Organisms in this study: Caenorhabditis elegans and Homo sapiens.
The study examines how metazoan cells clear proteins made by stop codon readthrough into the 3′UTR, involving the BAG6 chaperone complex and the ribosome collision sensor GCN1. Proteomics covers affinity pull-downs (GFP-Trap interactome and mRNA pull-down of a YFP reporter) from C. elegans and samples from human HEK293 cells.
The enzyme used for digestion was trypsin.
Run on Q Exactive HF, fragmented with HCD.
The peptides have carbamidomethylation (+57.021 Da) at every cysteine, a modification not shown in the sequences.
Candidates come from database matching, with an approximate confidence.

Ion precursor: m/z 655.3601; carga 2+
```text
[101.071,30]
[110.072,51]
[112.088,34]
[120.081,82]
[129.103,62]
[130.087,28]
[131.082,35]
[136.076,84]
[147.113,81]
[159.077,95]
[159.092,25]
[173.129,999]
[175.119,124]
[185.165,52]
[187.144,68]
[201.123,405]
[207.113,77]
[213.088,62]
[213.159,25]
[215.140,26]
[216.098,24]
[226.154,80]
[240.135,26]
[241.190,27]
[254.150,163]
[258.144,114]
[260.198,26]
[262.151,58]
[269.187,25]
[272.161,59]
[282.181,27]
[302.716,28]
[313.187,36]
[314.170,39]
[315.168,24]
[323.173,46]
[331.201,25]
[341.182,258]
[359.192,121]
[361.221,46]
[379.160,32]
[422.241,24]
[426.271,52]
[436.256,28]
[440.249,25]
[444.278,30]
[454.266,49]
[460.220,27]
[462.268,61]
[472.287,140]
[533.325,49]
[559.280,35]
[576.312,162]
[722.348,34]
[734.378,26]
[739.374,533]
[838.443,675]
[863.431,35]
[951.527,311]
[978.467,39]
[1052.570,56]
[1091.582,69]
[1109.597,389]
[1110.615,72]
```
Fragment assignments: {"y1": 175.119, "y2": 262.151, "y3": 361.221, "y4": 462.268, "y5": 576.312, "y6": 739.374, "y7": 838.443, "y8": 951.527, "y9": 1052.570, "y10": 1109.597, "b2": 201.123, "b3": 258.144, "b4": 359.192, "y5-17": 559.280, "y6-17": 722.348, "y10-18": 1091.582, "b3-18": 240.135, "b4-18": 341.182, "b5-18": 454.266, "a2": 173.129, "a4": 331.201, "internal-GT-28": 131.082, "internal-GT": 159.077, "internal-IV-28": 185.165, "internal-TI-28": 187.144, "internal-IV": 213.159, "internal-TI": 215.140, "internal-NT": 216.098, "internal-LGT-18": 254.150, "internal-LGT": 272.161, "internal-NTV": 315.168, "internal-YNT": 379.160, "imm(R-17)": 112.088, "imm(Y)": 136.076}
Best candidate: SLGTIVYNTVSR, probability 99%
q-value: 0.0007
Measured neutral mass: 1308.706 Da
Residues whose order the peaks leave open: S1-L2